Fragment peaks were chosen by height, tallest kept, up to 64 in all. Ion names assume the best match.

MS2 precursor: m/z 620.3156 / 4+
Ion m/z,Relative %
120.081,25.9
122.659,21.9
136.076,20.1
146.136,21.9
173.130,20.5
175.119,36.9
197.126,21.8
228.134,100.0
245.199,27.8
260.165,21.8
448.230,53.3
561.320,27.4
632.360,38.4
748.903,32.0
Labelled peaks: {"y1": 175.119, "y4": 448.230, "y5": 561.320, "y6": 632.360, "b2": 228.134, "internal-PV": 197.126}
Top candidate: LNIPVISAGMDTVTESAM[Oxidation]AIAMAR - 30%; else LNIPVISAGM[Oxidation]DTVTESAMAIAMAR - 30%; else something else - 40%
Observed mass: 2477.233 Da

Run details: Species: Bacillus subtilis subsp. subtilis str. 168. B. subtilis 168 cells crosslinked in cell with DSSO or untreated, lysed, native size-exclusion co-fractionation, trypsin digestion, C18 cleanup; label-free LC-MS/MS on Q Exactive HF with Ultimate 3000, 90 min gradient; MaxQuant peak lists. Sample conditions: strain: 168. The proteins underwent trypsin digestion.